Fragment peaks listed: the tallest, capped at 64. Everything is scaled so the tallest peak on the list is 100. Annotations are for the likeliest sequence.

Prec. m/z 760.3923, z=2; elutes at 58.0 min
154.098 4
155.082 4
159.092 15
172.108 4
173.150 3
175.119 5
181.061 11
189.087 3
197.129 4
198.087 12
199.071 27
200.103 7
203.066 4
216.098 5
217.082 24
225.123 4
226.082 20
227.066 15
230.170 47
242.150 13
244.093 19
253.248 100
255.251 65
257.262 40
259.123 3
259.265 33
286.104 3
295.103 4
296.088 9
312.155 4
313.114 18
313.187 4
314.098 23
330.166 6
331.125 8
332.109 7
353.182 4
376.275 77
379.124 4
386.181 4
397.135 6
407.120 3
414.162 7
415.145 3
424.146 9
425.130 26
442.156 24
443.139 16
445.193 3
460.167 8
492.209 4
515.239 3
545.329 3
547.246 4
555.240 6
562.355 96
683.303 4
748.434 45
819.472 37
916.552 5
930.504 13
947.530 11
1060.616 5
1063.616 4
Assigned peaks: 376.275 -> y1, 562.355 -> y2, 748.434 -> y3, 819.472 -> y4, 947.530 -> y5, 1060.616 -> y6, 244.093 -> b2, 331.125 -> b3, 460.167 -> b4, 545.329 -> y2-NH3, 930.504 -> y5-NH3, 226.082 -> b2-H2O, 227.066 -> b2-NH3, 313.114 -> b3-H2O, 314.098 -> b3-NH3, 442.156 -> b4-H2O, 443.139 -> b4-NH3, 555.240 -> b5-H2O, 683.303 -> b6-H2O, 216.098 -> a2, 172.108 -> internal-QA-CO, 189.087 -> internal-SE-CO, 199.071 -> internal-SE-H2O, 200.103 -> internal-QA, 203.066 -> internal-DS, 217.082 -> internal-SE, 242.150 -> internal-LQ, 312.155 -> internal-SEL-H2O, 313.187 -> internal-LQA, 330.166 -> internal-SEL, 332.109 -> internal-DSE, 386.181 -> internal-QAW, 445.193 -> internal-DSEL, 159.092 -> imm W, 230.170 -> cleaved tag
Likeliest peptide: QDSELQAWWK(tmt)
Chance of being right: 99%
Modified residues: a TMT 6/10/11-plex tag on K10; Chemical formula: C67[13C]4H103N16[15N]O20; Error: +2.0 ppm; Matched intensity: 62%; Backbone bonds with an ion: 8 of 9; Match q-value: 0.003; Order taken from the database: Q1-D2

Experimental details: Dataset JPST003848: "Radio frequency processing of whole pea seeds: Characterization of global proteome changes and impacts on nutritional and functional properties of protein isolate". Taxonomy: Lathyrus oleraceus subsp. oleraceus. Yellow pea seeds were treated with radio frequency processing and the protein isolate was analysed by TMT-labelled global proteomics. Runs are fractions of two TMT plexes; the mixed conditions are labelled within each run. Experimental condition: material: seed protein isolate. The digestion used trypsin. Data acquired on Q Exactive.